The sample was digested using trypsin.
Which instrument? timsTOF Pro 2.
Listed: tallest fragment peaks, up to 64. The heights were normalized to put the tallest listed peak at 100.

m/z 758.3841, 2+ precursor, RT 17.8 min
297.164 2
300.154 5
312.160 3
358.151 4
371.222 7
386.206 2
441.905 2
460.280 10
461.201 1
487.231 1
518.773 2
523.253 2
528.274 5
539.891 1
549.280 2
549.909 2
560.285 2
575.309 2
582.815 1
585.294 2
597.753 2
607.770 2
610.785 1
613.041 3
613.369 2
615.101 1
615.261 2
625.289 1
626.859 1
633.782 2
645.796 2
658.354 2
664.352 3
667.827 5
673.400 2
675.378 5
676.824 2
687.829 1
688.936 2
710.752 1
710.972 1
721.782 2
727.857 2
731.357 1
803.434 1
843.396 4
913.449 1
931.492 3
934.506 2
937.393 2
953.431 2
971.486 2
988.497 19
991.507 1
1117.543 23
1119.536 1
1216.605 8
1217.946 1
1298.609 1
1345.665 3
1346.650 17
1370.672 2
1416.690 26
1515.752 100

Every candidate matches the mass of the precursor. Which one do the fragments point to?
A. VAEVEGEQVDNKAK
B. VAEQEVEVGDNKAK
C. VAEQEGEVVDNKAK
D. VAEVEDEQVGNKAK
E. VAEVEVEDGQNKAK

Answer: A

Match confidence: 99%
Interpreted peaks:
300.15,b3
460.28,y4
528.27,b5
575.31,y5
585.29,b6
676.82,b13-NH3²⁺
931.49,y8
971.49,y9-NH3
988.50,y9
1117.54,y10
1216.61,y11
1298.61,b12
1345.67,y12
1416.69,y13
1515.75,prec